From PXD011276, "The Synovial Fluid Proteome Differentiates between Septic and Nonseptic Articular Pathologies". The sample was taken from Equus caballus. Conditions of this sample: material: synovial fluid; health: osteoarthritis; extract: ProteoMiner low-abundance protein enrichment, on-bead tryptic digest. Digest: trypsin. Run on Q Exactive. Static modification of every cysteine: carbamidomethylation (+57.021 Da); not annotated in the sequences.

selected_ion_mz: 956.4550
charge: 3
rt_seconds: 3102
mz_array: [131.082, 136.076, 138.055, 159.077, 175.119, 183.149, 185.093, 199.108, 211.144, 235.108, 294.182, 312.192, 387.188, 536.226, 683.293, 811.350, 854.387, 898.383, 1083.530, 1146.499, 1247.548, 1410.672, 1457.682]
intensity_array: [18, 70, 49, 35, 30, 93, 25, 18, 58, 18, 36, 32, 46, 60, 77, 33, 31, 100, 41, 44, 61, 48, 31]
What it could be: {"SALDVAGPKEDPTEPLTTFSQFGSCGR": 0.90}
Modified residues: only the fixed ones
Calculated mass: 2866.3443 Da
Intensity explained: 83%
Cleavages seen: 11 of 26
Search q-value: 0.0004
Precursor neutral mass: 2866.343 Da
Cleavage: one end was not made by the enzyme
Stretches of unproven order: S1-A2, L3-D4, V5-D11, P12-E14, P15-L16, T18-F19, G23-G26
Ions assigned: 131.082: a2 | 159.077: b2 | 175.119: y1 | 183.149: internal PL-CO | 199.108: internal PT | 211.144: internal PL | 235.108: internal FS | 294.182: internal PLT-H2O | 312.192: internal PLT | 387.188: b4 | 536.226: y5 | 683.293: y6 | 811.350: y7 | 898.383: y8 | 1083.530: b11 | 1146.499: y10 | 1247.548: y11 | 1410.672: b14 | 1457.682: y13